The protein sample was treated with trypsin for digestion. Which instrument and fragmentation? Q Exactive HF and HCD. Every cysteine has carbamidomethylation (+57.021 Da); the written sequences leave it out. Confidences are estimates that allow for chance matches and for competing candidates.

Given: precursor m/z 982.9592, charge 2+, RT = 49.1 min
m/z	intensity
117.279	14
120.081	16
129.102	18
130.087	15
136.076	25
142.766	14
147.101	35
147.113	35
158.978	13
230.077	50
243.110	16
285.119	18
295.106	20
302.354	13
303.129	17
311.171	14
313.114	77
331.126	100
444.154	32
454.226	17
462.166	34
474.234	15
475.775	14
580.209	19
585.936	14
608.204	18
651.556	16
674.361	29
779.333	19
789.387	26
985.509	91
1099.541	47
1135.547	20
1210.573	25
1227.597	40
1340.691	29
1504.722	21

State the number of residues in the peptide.
Length: 16 residues.

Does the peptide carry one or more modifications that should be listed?
Nope.

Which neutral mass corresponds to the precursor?
Subtract 1.00728 from the m/z and multiply the result by 2: 1963.904 Da.

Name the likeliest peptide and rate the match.
DNTMYIQNPVDNQWVK - very strong

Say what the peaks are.
y1: 147.113
y5: 674.361
y6: 789.387
y8: 985.509
y9: 1099.541
y10: 1227.597
y11: 1340.691
b2: 230.077
b3: 331.126
b4: 462.166
y1-H2O: 129.102
y1-NH3: 130.087
y10-NH3: 1210.573
b3-H2O: 313.114
b4-H2O: 444.154
b5-NH3: 608.204
a3: 303.129
internal QN: 243.110
internal NPV: 311.171
Imm-Y: 136.076

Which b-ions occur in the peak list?
b2, b3 and b4.

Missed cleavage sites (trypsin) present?
It has none.

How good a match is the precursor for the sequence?
The computed m/z is 982.9622; the error is therefore -3.0 ppm.

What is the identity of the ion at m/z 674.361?
That's y5 at m/z 674.361, in other words the last 5 residues (NQWVK), charge 1+.